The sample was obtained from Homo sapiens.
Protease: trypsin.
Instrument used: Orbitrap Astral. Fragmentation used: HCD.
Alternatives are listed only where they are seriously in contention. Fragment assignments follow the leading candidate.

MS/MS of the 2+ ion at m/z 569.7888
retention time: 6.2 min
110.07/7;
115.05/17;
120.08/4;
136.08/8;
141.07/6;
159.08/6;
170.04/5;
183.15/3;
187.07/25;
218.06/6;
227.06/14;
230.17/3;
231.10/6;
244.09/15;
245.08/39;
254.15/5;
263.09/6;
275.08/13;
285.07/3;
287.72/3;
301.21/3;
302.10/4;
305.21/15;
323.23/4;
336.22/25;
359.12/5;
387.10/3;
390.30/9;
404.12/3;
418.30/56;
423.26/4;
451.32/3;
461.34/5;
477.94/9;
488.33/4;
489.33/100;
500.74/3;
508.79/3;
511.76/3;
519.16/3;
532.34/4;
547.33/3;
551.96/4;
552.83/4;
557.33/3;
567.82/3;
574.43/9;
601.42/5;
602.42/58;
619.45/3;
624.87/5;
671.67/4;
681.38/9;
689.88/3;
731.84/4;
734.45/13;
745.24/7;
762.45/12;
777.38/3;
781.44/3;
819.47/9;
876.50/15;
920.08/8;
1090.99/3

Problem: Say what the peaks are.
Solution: 489.33 (b2) | 602.42 (b3) | 418.30 (b1) | 245.08 (y2-H2O) | 187.07 (GE internal) | 115.05 (GG internal) | 305.21 (tag ion) | 244.09 (GGE internal) | 876.50 (b6) | 734.45 (a4) | 275.08 (C[+57.0215]GG internal) | 762.45 (b4) | 574.43 (a3) | 390.30 (a1) | 819.47 (b5) | 263.09 (y2) | 218.06 (C[+57.0215]G internal) | 159.08 (GE-CO internal) | 461.34 (a2) | 359.12 (y4-H2O) | 302.10 (y3-H2O) | 404.12 (C[+57.0215]GGE internal)

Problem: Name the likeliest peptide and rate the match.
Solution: [+304.2071]-LALC[+57.0215]GGED - secure

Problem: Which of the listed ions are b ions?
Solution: b1, b2, b3, b4, b5 and b6.

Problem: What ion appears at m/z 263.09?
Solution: m/z 263.09: y2, the last 2 residues (ED), charge 1+.

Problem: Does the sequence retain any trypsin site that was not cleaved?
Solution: None present.

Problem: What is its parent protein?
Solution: Annexin A6 (ANXA6, P08133), residues 666 to 673.